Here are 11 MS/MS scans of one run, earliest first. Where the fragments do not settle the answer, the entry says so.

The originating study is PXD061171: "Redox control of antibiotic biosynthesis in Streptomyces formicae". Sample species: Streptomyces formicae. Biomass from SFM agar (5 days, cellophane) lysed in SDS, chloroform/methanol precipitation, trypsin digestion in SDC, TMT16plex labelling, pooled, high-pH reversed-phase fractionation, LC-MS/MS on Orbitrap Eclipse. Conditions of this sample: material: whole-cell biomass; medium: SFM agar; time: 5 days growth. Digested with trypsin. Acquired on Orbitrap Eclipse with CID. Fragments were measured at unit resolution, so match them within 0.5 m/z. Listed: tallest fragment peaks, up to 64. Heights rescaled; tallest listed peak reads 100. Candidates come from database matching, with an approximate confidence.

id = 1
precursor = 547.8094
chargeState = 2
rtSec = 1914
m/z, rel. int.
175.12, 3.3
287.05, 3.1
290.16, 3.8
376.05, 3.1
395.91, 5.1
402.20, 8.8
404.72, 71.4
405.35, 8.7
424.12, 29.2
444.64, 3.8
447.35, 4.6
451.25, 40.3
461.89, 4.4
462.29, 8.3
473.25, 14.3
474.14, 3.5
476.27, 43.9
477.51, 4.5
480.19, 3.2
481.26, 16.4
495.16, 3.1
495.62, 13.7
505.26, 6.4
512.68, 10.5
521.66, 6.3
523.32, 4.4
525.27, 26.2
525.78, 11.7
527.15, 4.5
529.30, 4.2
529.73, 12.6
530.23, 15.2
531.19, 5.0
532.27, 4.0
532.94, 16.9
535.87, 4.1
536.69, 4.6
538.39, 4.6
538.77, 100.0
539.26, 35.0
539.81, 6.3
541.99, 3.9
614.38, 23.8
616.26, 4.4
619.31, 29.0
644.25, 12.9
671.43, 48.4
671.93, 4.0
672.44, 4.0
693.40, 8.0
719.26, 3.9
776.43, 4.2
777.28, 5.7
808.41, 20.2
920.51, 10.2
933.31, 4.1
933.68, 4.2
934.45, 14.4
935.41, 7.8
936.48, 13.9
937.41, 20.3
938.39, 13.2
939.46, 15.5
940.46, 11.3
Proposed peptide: unidentified

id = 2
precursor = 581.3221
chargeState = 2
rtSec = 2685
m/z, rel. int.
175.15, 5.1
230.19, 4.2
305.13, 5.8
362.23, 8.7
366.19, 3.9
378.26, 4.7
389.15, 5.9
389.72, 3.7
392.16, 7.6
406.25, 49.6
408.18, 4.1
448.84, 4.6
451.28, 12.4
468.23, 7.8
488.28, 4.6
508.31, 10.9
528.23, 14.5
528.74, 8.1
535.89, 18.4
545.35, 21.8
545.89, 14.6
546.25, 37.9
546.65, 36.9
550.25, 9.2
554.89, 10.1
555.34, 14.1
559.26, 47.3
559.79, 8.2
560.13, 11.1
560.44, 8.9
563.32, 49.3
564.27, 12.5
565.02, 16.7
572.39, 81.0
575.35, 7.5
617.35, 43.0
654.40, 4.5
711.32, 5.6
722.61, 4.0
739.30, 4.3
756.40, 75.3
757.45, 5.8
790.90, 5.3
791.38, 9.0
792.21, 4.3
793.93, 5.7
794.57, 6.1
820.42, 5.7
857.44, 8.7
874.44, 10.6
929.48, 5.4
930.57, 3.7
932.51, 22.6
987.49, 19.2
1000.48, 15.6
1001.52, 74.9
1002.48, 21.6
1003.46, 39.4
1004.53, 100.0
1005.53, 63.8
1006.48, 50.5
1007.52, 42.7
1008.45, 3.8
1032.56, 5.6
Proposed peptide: none found

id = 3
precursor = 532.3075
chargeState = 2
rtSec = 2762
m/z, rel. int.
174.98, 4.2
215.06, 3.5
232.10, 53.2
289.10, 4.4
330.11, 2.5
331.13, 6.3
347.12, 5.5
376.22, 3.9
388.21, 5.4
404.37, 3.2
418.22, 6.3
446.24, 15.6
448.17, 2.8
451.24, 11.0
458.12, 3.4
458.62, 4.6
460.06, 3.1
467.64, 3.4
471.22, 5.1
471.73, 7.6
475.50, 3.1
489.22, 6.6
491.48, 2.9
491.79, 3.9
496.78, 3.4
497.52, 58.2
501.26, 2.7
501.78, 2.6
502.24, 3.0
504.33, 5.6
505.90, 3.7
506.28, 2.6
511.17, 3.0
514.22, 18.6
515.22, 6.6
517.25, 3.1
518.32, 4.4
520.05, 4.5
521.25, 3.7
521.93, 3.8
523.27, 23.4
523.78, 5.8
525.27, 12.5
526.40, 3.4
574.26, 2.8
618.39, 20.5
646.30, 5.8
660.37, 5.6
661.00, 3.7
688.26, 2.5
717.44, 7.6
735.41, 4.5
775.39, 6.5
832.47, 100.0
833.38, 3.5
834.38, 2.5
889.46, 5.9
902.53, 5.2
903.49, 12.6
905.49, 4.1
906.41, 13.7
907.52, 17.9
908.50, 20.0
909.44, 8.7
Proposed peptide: (+304.21)-VLEEGGR (prob. 70%)
Annotation:
| m/z | ion |
|---|---|
| 215.06 | y2-NH3 |
| 232.10 | y2 |
| 289.10 | y3 |
| 376.22 | a1 |
| 404.37 | b1 |
| 418.22 | y4 |
| 517.25 | b2 |
| 523.27 | p-H2O^2 |
| 618.39 | a3 |
| 646.30 | b3 |
| 660.37 | y6 |
| 775.39 | b4 |
| 832.47 | b5 |
| 833.38 | b5 M+1 |
| 889.46 | b6 |

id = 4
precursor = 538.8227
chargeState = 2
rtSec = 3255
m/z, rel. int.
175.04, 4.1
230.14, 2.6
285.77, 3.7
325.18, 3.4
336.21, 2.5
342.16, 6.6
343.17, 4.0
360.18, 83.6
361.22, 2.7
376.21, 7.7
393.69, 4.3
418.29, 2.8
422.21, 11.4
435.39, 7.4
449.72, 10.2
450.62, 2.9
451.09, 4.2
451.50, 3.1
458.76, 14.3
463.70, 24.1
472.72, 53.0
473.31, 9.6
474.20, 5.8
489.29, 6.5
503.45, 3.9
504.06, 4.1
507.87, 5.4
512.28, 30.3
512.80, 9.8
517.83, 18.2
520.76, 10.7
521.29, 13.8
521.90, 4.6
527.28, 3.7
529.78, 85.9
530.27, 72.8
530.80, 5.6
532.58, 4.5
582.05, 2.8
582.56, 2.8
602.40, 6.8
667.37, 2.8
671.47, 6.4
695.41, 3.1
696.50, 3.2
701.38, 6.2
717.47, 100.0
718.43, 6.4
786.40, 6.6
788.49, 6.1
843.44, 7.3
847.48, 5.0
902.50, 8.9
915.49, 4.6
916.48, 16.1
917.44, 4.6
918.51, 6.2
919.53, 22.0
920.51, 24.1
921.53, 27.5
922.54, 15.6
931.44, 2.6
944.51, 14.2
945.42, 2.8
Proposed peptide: (+304.21)-ALLDANR (prob. 65%)
Annotation:
| m/z | ion |
|---|---|
| 175.04 | y1 |
| 360.18 | y3 |
| 361.22 | y3 M+1 |
| 376.21 | b1 |
| 489.29 | b2 |
| 529.78 | p-H2O^2 |
| 602.40 | b3 |
| 701.38 | y6 |
| 717.47 | b4 |
| 718.43 | b4 M+1 |
| 788.49 | b5 |
| 902.50 | b6 |

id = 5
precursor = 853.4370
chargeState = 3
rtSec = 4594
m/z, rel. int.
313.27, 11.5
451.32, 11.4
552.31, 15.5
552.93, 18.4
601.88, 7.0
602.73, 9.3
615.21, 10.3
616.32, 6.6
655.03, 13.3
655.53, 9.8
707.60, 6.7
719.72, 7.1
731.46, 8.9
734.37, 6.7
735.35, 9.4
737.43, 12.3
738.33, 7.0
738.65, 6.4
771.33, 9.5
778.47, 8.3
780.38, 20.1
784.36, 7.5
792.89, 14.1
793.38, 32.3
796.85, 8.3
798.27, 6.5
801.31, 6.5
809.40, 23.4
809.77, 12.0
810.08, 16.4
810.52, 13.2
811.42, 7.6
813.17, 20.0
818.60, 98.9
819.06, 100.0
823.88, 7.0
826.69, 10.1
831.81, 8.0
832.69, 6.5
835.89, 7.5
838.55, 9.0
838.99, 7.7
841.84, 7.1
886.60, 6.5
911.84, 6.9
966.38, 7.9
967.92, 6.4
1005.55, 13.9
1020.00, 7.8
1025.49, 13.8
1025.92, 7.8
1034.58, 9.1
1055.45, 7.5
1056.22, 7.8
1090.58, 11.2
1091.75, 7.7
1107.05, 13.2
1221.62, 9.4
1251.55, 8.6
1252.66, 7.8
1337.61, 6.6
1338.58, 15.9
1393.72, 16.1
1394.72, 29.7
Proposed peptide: not identified

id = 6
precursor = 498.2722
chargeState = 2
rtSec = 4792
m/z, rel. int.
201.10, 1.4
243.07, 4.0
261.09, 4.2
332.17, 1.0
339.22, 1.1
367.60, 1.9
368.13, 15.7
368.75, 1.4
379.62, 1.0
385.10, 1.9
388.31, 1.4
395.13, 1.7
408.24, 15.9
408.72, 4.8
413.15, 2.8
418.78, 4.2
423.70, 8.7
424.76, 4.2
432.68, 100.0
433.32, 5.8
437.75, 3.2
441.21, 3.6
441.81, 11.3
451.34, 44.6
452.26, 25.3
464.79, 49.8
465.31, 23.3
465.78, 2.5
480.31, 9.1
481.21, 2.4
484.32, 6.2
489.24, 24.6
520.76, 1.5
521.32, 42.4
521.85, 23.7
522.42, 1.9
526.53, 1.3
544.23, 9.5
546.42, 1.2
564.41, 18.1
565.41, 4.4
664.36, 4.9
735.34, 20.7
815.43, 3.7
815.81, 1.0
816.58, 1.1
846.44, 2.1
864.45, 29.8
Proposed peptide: unidentified

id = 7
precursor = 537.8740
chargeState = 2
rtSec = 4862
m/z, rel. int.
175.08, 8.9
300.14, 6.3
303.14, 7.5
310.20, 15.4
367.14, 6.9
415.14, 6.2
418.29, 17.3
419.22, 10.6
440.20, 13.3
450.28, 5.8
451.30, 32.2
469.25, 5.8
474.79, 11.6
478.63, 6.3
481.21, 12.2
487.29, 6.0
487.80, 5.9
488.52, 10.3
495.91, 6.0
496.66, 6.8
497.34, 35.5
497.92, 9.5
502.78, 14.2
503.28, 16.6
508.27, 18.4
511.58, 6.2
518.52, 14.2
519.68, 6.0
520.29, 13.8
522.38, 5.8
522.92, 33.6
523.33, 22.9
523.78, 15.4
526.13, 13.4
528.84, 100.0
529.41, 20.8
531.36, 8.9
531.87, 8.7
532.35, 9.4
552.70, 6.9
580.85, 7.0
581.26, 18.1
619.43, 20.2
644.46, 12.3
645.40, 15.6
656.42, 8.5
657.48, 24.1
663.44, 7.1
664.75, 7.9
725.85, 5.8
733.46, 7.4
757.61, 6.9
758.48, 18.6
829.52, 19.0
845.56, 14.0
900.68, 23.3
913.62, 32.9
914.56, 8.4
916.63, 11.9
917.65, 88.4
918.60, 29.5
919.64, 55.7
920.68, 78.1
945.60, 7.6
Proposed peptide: no reliable match

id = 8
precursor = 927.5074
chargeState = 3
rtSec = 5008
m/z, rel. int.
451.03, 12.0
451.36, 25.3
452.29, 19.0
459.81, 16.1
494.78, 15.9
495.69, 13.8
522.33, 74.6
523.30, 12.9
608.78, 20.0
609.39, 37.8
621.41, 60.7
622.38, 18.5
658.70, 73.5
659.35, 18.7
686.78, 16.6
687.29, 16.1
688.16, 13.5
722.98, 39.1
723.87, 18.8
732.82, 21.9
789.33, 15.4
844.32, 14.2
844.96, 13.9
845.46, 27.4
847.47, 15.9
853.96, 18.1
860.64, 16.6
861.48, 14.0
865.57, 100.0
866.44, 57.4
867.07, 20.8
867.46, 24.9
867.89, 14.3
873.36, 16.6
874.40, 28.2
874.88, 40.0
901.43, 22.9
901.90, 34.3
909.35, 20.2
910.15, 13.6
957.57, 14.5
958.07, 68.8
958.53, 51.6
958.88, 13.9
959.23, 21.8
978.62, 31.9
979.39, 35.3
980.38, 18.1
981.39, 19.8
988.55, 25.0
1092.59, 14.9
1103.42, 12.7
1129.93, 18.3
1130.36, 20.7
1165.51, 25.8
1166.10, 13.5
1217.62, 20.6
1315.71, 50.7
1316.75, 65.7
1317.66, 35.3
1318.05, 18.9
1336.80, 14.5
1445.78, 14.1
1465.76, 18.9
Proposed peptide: no reliable match

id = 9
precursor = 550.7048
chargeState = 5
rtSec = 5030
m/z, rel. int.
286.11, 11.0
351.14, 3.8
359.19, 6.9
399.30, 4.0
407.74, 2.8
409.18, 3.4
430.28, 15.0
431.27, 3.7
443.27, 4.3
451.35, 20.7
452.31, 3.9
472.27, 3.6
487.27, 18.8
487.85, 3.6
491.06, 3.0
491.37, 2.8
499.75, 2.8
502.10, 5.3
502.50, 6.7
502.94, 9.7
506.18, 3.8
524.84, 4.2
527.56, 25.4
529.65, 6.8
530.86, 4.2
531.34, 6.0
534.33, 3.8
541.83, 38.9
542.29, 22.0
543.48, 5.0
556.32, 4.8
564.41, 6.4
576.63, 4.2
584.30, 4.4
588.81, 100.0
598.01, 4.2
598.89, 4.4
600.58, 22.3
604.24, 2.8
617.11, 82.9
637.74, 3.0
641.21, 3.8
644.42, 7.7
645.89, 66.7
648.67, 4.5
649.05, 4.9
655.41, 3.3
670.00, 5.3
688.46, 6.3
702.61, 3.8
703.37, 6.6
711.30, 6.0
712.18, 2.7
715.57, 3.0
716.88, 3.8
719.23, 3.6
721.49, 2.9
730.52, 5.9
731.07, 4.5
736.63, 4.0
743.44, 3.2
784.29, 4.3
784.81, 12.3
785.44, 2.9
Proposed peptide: unassigned

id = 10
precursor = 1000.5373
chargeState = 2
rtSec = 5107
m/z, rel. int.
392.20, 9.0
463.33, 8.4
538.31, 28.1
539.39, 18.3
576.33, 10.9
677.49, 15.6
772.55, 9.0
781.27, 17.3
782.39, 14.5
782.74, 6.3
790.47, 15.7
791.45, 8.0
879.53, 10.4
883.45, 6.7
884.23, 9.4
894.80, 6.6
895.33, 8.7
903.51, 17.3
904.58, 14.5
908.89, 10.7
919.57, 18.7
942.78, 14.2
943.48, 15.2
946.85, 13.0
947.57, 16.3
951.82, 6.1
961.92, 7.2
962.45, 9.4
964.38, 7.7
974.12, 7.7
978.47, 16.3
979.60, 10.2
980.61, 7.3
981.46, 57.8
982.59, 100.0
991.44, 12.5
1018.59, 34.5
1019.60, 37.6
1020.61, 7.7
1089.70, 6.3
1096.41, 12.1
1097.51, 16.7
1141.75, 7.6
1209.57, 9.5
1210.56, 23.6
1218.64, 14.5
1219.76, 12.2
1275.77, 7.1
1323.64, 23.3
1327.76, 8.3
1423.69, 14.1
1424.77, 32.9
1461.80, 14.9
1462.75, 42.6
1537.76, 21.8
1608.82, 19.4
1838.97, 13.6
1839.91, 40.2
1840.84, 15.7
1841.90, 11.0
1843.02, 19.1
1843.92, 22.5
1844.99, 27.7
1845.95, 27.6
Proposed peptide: unknown

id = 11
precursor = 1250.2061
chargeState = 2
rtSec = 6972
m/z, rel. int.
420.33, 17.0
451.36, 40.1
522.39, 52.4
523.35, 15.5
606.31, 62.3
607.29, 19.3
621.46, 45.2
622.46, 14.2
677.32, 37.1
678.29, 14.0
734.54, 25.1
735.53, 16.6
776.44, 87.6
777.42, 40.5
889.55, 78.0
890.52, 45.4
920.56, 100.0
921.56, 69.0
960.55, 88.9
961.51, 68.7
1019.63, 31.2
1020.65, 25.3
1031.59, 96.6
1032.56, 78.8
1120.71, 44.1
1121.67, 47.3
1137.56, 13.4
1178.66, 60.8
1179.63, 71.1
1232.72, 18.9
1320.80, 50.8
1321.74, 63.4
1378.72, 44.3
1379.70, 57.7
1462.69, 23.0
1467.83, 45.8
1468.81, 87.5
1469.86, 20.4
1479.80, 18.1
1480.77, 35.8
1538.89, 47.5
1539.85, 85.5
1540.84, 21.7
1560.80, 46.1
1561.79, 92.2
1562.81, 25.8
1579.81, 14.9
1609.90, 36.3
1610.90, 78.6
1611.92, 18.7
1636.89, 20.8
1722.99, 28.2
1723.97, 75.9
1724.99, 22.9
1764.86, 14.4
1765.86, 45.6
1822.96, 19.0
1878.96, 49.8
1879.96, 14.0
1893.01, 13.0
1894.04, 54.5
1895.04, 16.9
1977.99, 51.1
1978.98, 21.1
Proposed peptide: not identified